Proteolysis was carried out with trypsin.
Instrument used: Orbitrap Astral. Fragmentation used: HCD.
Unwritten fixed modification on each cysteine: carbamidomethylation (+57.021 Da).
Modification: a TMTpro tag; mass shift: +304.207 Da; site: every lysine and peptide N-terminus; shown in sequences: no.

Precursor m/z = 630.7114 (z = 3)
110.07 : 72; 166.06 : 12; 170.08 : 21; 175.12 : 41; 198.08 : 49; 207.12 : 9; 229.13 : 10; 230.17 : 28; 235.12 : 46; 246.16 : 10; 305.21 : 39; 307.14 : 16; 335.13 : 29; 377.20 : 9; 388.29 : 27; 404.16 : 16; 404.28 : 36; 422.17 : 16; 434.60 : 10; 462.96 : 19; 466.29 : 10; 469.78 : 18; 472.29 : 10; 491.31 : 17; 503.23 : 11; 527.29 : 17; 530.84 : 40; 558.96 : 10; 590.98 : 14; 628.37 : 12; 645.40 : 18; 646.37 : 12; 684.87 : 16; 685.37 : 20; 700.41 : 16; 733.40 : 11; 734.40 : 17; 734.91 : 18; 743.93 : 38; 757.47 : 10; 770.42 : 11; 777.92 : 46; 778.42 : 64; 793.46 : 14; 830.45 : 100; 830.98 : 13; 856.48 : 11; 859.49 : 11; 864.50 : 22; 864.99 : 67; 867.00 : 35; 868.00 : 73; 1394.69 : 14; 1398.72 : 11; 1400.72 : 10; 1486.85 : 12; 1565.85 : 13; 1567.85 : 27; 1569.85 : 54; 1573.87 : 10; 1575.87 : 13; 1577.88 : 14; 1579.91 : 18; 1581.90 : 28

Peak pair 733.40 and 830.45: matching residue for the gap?
The two peaks differ by 97.05; this matches proline (P), residue mass 97.05.

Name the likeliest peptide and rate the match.
VSHKPSGLVMAR - 0.99

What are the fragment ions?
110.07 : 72 imm(H); 166.06 : 12 ?; 170.08 : 21 ?; 175.12 : 41 y1; 198.08 : 49 ?; 207.12 : 9 ?; 229.13 : 10 y2-NH3; 230.17 : 28 ?; 235.12 : 46 ?; 246.16 : 10 y2; 305.21 : 39 cleaved tag; 307.14 : 16 ?; 335.13 : 29 ?; 377.20 : 9 y3; 388.29 : 27 ?; 404.16 : 16 ?; 404.28 : 36 b1; 422.17 : 16 ?; 434.60 : 10 ?; 462.96 : 19 ?; 466.29 : 10 ?; 469.78 : 18 ?; 472.29 : 10 ?; 491.31 : 17 b2; 503.23 : 11 ?; 527.29 : 17 ?; 530.84 : 40 b4++; 558.96 : 10 ?; 590.98 : 14 ?; 628.37 : 12 b3; 645.40 : 18 ?; 646.37 : 12 y6; 684.87 : 16 ?; 685.37 : 20 ?; 700.41 : 16 y10++; 733.40 : 11 y7; 734.40 : 17 ?; 734.91 : 18 y11-H2O++; 743.93 : 38 y11++; 757.47 : 10 b9++; 770.42 : 11 ?; 777.92 : 46 ?; 778.42 : 64 ?; 793.46 : 14 ?; 830.45 : 100 y8; 830.98 : 13 ?; 856.48 : 11 ?; 859.49 : 11 ?; 864.50 : 22 ?; 864.99 : 67 ?; 867.00 : 35 ?; 868.00 : 73 ?; 1394.69 : 14 ?; 1398.72 : 11 ?; 1400.72 : 10 ?; 1486.85 : 12 y11; 1565.85 : 13 ?; 1567.85 : 27 ?; 1569.85 : 54 ?; 1573.87 : 10 ?; 1575.87 : 13 ?; 1577.88 : 14 ?; 1579.91 : 18 ?; 1581.90 : 28 ?

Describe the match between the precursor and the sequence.
m/z calculated: 630.7128. Resulting error: -2.2 ppm.